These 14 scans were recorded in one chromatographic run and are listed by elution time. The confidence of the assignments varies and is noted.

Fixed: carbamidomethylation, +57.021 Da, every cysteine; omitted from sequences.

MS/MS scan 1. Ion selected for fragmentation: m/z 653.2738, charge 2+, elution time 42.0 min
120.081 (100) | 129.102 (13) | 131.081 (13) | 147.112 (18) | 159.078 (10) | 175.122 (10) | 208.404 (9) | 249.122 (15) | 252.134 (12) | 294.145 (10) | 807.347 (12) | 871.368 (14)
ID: SAFEDANNYM[Oxidation]K
P(correct): 0.90
Explained peaks:
- y1 +K, 147.112
- y2 +M[Oxidation], 294.145
- y7, 871.368
- b2 +SA, 159.078
- y1-H2O, 129.102
- a2, 131.081
- Imm-F, 120.081

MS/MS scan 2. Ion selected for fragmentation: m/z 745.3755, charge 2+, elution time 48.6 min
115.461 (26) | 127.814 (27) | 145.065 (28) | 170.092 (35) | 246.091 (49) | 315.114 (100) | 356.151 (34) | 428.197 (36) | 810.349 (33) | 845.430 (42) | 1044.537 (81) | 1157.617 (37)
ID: NMSIAQQADEVRK
P(correct): 0.90
Explained peaks:
- y9, 1044.537
- y10 +I, 1157.617
- b2 +NM, 246.091
- b3-H2O, 315.114
- b4-H2O, 428.197

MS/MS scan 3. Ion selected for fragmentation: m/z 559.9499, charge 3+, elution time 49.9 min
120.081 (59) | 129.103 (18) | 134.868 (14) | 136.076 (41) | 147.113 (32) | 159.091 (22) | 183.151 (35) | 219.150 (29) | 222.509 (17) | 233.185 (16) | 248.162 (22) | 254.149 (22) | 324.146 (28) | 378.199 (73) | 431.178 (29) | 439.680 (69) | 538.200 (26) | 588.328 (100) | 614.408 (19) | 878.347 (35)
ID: WHQHSSDIVPISGSK
P(correct): 0.90
Explained peaks:
- y1 +K, 147.113
- y4 +SGS, 378.199
- y6 +PI, 588.328
- b2 +WH, 324.146
- b7, 878.347
- b7^2, 439.680
- y1-H2O, 129.103
- Imm-W, 159.091

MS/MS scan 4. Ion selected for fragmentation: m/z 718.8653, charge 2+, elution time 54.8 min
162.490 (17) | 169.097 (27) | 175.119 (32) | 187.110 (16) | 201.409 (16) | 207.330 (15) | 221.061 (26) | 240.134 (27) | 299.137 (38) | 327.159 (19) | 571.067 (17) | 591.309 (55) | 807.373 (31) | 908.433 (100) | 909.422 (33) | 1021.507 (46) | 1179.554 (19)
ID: VSASAITTDSLTDR
P(correct): 0.90
Explained peaks:
- y1 +R, 175.119
- y5, 591.309
- y7 +TD, 807.373
- y8 +T, 908.433
- y9 +I, 1021.507
- b2 +VS, 187.110
- b2-H2O, 169.097
- b3-H2O, 240.134

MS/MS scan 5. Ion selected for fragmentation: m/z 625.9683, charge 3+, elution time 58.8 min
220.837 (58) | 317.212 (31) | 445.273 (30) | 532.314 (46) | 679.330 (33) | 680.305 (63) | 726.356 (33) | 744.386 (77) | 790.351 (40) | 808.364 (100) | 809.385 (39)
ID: ELHDNAQFIEM[Oxidation]SGAGLK
P(correct): 0.90
Explained peaks:
- y5, 445.273
- y6 +S, 532.314
- b6, 680.305
- b7 +Q, 808.364
- b7-H2O, 790.351

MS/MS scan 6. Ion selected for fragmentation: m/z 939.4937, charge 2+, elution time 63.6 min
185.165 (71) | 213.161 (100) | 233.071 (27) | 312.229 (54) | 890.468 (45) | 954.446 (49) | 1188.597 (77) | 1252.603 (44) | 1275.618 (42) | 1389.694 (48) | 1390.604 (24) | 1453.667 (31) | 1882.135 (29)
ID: VLVLNSPSNPTGM[Oxidation]IYTR
P(correct): 0.90
Explained peaks:
- y11, 1252.603
- y13 +NS, 1453.667
- b2 +VL, 213.161
- b3 +V, 312.229
- y8-CH4SO, 890.468
- y11-CH4SO, 1188.597
- a2, 185.165

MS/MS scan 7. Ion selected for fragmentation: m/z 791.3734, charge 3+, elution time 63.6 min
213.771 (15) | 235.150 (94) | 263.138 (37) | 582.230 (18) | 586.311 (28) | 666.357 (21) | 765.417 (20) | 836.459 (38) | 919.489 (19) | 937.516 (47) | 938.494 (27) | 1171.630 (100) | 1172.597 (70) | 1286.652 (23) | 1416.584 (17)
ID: VYESDSYIEDPHTAVASAVYR
P(correct): 0.90
Explained peaks:
- y6, 666.357
- y7 +V, 765.417
- y8 +A, 836.459
- y9 +T, 937.516
- y11 +PH, 1171.630
- y11^2, 586.311
- y12 +D, 1286.652
- b2 +VY, 263.138
- y9-H2O, 919.489

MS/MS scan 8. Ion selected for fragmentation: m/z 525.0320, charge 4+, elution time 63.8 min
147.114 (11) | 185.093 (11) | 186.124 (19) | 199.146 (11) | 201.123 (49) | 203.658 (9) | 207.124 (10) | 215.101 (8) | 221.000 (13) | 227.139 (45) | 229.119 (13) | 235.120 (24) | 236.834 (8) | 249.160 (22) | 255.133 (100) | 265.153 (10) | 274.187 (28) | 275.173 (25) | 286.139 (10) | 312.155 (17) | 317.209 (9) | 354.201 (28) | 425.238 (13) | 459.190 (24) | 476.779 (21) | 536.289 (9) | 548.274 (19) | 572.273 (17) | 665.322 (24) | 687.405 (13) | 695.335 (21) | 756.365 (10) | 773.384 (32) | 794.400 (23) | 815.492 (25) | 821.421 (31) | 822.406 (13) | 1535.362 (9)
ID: IPDVM[Oxidation]YVVDPHKEQIAVK
P(correct): 0.90
Explained peaks:
- y1 +K, 147.114
- y6, 687.405
- y7 +K, 815.492
- y8^2 +H, 476.779
- b4, 425.238
- b5 +M[Oxidation], 572.273

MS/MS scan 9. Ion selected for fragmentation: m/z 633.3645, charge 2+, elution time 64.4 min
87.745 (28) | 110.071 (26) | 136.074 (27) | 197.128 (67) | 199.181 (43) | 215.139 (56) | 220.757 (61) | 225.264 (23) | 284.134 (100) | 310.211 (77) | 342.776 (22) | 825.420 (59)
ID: LTLITAAQAVHQ
P(correct): 0.90
Explained peaks:
- y2 +HQ, 284.134
- y8, 825.420
- b2 +LT, 215.139
- b2-H2O, 197.128
- b3-H2O, 310.211
- Imm-H, 110.071

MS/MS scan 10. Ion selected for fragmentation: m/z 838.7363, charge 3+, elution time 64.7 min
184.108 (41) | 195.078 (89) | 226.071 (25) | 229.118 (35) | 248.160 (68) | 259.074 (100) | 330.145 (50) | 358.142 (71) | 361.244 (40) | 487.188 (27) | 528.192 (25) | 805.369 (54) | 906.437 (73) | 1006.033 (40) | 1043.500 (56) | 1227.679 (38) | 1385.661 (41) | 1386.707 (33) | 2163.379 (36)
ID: QM[Oxidation]VEFNGLGHSAAIHTADEELTK
P(correct): 0.60
Other possibilities: something unlisted (confidence 0.40)
Explained peaks:
- y2 +TK, 248.160
- y3 +L, 361.244
- y8, 906.437
- y9 +H, 1043.500
- b2-NH3, 259.074
- b3-NH3, 358.142
- b4-NH3, 487.188
- VE internal, 229.118

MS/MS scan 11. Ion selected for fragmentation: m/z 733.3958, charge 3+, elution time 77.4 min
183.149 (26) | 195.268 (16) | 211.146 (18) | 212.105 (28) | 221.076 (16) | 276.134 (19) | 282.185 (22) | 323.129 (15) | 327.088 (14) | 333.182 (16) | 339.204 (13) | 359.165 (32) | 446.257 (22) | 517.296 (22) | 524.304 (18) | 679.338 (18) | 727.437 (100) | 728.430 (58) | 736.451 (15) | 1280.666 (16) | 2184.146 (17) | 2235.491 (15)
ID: AGFVEASPIQEQTIPLALEGK
P(correct): 0.90
Explained peaks:
- y3 +EGK, 333.182
- y4 +L, 446.257
- y5 +A, 517.296
- y7 +PL, 727.437
- b3 +AGF, 276.134
- PIQ internal, 339.204
- PLALE internal, 524.304

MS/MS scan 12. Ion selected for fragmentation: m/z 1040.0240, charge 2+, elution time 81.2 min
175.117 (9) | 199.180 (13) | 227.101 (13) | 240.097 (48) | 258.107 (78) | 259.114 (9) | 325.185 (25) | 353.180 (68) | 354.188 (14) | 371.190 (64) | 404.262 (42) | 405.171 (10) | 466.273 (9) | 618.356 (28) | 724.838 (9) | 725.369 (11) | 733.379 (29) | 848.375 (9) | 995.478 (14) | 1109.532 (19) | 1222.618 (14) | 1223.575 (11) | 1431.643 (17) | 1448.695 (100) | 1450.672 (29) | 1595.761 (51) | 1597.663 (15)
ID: EQLIFPEINFDDVDKTR
P(correct): 0.99
Explained peaks:
- y1 +R, 175.117
- y3 +KT, 404.262
- y5 +VD, 618.356
- y6 +D, 733.379
- y8 +FD, 995.478
- y9 +N, 1109.532
- y10 +I, 1222.618
- y12 +PE, 1448.695
- y13 +F, 1595.761
- b2 +EQ, 258.107
- b3 +L, 371.190
- b2-H2O, 240.097
- b3-H2O, 353.180
- b4-H2O, 466.273
- PE internal, 227.101

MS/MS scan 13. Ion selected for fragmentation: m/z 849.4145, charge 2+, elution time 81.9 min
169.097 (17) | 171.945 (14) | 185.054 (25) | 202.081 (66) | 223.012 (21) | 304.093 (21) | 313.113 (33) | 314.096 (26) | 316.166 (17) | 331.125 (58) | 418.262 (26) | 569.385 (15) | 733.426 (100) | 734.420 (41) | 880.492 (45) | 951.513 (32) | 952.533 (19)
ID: NSEMGDIAFPAFSLAK
P(correct): 0.90
Explained peaks:
- y4, 418.262
- y7 +PAF, 733.426
- y8 +F, 880.492
- y9 +A, 951.513
- b2 +NS, 202.081
- b3 +E, 331.125
- b2-NH3, 185.054
- b3-H2O, 313.113
- b3-NH3, 314.096
- PA internal, 169.097
- MGD internal, 304.093
- AFP internal, 316.166

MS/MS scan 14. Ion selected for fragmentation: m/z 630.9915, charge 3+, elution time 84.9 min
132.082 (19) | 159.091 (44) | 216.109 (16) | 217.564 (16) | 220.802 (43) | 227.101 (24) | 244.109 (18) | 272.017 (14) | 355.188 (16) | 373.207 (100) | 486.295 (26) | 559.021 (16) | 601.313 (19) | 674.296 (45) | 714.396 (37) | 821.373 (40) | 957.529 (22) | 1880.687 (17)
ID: KGTGAGSDFLGWLDLPEK
P(correct): 0.90
Explained peaks:
- y3 +PEK, 373.207
- y4 +L, 486.295
- y5 +D, 601.313
- y6 +L, 714.396
- b8, 674.296
- b9 +F, 821.373
- y3-H2O, 355.188
- PE internal, 227.101
- Imm-W, 159.091

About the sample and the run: Species in the dataset: Streptococcus pneumoniae TIGR4 and Streptococcus pneumoniae D39. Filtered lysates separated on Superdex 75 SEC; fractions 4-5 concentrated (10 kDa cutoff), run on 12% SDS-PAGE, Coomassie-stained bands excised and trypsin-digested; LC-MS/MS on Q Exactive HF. The sample: strain: D39; genotype: wild type; material: cell lysate; extract: size-exclusion fractions 4-5, >10 kDa, SDS-PAGE band. The digestion used trypsin. MS instrument: Q Exactive HF.